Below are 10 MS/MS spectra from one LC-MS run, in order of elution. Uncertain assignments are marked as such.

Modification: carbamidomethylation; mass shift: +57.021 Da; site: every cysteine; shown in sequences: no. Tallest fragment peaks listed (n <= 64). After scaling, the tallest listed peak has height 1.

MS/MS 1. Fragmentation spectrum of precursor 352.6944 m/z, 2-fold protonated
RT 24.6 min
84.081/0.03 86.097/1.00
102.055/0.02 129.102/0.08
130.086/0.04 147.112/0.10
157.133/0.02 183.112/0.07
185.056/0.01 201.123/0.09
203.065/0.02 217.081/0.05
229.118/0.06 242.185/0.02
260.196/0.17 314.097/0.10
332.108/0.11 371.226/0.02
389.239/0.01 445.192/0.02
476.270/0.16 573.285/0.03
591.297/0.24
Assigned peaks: no ion series assigned
What it could be: no confident match

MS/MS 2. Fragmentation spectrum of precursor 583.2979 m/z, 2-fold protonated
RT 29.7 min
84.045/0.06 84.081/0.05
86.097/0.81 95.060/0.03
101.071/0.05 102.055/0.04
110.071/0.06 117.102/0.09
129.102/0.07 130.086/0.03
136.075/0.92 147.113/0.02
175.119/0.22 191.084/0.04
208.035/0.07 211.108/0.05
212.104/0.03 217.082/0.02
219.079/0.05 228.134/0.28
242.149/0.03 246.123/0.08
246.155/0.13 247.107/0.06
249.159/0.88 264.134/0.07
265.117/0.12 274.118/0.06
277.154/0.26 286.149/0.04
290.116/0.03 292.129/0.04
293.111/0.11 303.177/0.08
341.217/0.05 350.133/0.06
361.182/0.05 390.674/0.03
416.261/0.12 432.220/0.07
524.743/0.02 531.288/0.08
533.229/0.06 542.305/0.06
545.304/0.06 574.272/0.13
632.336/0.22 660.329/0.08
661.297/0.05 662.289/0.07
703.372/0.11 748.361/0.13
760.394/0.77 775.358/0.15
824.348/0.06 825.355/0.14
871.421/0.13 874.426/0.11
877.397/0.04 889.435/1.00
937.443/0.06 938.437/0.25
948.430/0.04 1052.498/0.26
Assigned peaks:
* 175.12 = y1 +R
* 303.18 = y2 +Q
* 416.26 = y3 +I
* 545.30 = y4 +E
* 632.34 = y5 +S
* 703.37 = y6 +A
* 760.39 = y7 +G
* 889.44 = y8 +E
* 1052.50 = y9 +Y
* 277.15 = b2 +IY
* 286.15 = y2-NH3
* 871.42 = y8-H2O
* 249.16 = a2
* 217.08 = SE internal
* 242.15 = IQ internal
* 265.12 = YE-CO internal
* 293.11 = YE internal
* 350.13 = YEG internal
* 84.05 = immonium E-H2O
* 86.10 = immonium L/I
* 101.07 = immonium Q
* 102.06 = immonium E
* 136.08 = immonium Y
What it could be:
#1 IYEGASEIQR: 99%
Likely interfering peptide: VQLYQGDDAR, 2+, precursor 582.79. Ions: b2 228.13, y2 246.16, b3 341.22, y3 361.18, y5 533.23, y7 824.35

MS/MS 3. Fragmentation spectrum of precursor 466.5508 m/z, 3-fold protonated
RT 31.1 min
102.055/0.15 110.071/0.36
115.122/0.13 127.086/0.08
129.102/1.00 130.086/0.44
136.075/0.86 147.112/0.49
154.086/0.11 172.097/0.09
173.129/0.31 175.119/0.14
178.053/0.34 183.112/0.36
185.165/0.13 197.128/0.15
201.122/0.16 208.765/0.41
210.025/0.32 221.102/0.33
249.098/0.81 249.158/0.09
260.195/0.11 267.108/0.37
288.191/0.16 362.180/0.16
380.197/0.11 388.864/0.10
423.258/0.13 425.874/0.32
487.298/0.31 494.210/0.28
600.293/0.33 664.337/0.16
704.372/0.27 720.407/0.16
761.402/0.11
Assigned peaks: no ion series assigned
What it could be: unknown

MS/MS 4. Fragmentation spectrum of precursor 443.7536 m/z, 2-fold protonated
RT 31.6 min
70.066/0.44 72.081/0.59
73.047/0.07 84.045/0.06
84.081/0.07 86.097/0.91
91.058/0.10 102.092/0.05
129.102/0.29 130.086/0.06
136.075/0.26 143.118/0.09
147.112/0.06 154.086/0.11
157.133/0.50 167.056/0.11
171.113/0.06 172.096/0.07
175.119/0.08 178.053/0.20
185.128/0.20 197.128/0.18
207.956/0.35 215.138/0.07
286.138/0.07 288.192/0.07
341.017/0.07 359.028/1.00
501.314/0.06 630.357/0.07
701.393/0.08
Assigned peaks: no ion series assigned
What it could be: none found

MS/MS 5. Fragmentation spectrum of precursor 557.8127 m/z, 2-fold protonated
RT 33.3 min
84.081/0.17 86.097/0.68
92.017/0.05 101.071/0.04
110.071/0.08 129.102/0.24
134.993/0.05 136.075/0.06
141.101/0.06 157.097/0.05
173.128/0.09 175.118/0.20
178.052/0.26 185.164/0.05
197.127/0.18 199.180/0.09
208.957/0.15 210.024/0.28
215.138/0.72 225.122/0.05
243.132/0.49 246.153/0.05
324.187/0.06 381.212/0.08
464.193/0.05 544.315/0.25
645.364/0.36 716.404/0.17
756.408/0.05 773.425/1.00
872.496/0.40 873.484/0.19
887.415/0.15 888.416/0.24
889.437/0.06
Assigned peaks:
* 175.12 = y1 +R
* 544.32 = y5
* 645.36 = y6 +T
* 716.40 = y7 +A
* 773.43 = y8 +G
* 872.50 = y9 +V
* 243.13 = b2 +EL
* 756.41 = y8-NH3
* 225.12 = b2-H2O
* 324.19 = b3-H2O
* 381.21 = b4-H2O
* 215.14 = a2
* 129.10 = VG-CO internal
* 157.10 = VG internal
* 86.10 = immonium L/I
* 101.07 = immonium Q
What it could be:
#1 ELVGATGAQLR: 99%

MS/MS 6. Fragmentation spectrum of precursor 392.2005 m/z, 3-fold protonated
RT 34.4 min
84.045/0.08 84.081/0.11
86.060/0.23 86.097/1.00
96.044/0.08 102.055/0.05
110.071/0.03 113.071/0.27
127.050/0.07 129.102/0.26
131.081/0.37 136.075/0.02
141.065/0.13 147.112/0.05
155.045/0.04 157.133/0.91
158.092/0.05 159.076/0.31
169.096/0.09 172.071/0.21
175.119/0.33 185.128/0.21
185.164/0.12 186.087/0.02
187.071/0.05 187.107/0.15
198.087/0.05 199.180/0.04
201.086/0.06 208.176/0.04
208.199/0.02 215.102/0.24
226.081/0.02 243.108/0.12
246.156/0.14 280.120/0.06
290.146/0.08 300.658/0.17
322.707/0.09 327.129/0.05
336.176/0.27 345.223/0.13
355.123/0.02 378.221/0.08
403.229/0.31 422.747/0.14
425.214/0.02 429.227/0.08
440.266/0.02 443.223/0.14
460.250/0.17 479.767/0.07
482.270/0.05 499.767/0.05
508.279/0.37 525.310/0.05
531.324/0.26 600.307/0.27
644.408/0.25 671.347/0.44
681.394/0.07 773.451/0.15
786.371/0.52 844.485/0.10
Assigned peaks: no ion series assigned
What it could be: unassigned
Several fragments fit a peptide of similar m/z: GTGNAELKLDR, 3+, precursor 391.88. Ions: b2 159.08, y1 175.12, y2 290.15, y3 403.23, y4 531.32, y5 644.41, y6 773.45, y7 844.49

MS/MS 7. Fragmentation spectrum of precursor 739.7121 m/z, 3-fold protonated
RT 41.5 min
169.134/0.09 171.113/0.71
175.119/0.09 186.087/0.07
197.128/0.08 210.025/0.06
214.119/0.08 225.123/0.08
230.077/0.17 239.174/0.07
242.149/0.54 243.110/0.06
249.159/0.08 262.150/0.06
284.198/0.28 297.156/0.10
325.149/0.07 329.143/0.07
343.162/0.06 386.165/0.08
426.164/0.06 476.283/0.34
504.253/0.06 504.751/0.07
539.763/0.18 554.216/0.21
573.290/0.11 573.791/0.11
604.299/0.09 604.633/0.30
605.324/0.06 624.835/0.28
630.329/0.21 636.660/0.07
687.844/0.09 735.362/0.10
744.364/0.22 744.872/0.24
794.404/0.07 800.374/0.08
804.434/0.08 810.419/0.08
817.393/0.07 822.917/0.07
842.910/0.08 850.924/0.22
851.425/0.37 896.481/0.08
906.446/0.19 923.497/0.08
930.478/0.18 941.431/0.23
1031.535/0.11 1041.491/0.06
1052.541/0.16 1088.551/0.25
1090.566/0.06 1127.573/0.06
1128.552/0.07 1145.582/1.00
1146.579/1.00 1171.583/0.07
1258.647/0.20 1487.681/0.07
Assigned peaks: no ion series assigned
What it could be: unknown

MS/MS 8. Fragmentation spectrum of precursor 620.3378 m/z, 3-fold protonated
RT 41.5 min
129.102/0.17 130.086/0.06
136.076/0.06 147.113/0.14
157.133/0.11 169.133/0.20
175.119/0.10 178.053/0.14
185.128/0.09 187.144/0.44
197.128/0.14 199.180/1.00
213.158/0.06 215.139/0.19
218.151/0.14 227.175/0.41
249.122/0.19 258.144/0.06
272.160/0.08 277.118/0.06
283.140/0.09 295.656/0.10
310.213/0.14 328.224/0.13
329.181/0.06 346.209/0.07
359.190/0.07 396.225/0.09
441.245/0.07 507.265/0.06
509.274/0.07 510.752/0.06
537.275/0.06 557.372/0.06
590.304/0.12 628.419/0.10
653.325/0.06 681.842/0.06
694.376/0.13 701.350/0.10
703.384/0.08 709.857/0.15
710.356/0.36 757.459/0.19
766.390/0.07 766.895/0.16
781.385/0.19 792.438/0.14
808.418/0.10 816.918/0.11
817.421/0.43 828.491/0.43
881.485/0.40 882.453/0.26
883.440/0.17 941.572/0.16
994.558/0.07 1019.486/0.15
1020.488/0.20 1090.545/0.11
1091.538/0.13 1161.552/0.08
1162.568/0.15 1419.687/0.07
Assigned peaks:
* 147.11 = y1 +K
* 218.15 = y2 +A
* 346.21 = y4 +GA
* 509.27 = y5 +Y
* 653.33 = y7 +GS
* 781.39 = y9 +GA
* 1019.49 = y11 +HT
* 1090.55 = y12 +A
* 1161.55 = y13 +A
* 709.86 = y16++ +GSI
* 766.39 = y17++ +I
* 816.92 = y18++ +T
* 227.18 = b2 +II
* 328.22 = b3 +T
* 129.10 = y1-H2O
* 130.09 = y1-NH3
* 272.16 = y3-NH3
* 329.18 = y4-NH3
* 701.35 = y16-NH3++
* 808.42 = y18-NH3++
* 310.21 = b3-H2O
* 199.18 = a2
* 258.14 = IGS internal
* 359.19 = TIGS internal
* 136.08 = immonium Y
What it could be:
#1 IITIGSIAAHTGAGSYGAAK: 98%

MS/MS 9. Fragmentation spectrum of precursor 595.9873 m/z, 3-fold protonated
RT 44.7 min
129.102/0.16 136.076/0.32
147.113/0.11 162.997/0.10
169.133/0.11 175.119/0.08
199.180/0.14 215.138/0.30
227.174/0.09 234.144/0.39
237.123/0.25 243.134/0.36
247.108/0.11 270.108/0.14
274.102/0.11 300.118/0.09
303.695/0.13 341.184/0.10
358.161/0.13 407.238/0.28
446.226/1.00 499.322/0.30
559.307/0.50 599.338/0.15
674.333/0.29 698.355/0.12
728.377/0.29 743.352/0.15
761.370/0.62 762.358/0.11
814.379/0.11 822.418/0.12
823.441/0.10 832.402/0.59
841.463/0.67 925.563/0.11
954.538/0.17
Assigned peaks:
* 147.11 = y1 +K
* 234.14 = y2 +S
* 446.23 = y4 +PD
* 559.31 = y5 +L
* 674.33 = y6 +D
* 761.37 = y7 +S
* 832.40 = y8 +A
* 243.13 = b2 +LE
* 599.34 = b5 +LKD
* 728.38 = b6 +E
* 841.46 = b7 +L
* 129.10 = y1-H2O
* 743.35 = y7-H2O
* 215.14 = a2
* 199.18 = LL-CO internal
* 227.17 = LL internal
* 274.10 = ASD internal
* 300.12 = PDS internal
* 358.16 = DEL internal
What it could be:
#1 LELKDELLASDLPDSK: 99%

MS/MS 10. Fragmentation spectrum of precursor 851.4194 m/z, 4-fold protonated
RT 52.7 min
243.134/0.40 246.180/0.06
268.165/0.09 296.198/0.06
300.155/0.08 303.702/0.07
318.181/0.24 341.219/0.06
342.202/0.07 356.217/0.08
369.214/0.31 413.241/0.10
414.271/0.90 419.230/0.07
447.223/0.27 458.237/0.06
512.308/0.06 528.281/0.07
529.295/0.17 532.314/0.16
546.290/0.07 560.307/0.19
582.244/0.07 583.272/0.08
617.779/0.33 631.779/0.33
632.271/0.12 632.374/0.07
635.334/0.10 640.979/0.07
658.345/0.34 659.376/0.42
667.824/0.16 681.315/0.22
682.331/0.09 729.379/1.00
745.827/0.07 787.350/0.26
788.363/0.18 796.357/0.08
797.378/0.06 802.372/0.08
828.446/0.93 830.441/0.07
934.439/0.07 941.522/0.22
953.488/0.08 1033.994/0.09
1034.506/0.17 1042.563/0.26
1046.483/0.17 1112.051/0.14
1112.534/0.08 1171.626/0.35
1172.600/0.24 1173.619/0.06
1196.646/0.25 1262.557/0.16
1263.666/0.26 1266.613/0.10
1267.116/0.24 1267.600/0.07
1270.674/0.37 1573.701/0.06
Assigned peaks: no ion series assigned
What it could be: unidentified

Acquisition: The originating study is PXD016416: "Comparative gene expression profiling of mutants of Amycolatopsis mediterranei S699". Sample origin: Amycolatopsis mediterranei S699. Proteolytic enzyme: trypsin. Analysis was carried out on Q Exactive.